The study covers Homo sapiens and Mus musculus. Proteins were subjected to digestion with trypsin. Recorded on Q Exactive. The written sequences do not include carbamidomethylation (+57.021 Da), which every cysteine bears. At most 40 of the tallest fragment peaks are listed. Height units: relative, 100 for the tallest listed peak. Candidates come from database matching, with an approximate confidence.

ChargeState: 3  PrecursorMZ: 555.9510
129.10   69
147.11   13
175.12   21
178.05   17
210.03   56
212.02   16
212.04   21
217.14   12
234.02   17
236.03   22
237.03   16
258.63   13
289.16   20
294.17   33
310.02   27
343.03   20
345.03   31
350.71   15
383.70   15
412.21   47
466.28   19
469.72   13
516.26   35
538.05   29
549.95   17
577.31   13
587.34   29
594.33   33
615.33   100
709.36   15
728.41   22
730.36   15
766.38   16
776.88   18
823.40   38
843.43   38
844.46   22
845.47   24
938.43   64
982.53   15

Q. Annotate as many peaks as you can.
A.
129.10	y1-H2O
147.11	y1
217.14	a2
258.63	b4++
289.16	y4-NH3++
383.70	y6++
412.21	y7++
469.72	y8++
516.26	b4
549.95	prec-H2O+++
577.31	y4-NH3
587.34	a5
594.33	y4
615.33	b5
709.36	y5
728.41	b6
766.38	y6
776.88	y13++
823.40	y7
843.43	b7
938.43	y8

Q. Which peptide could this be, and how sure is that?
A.
  IMRDVIDGGDQYRK (secure)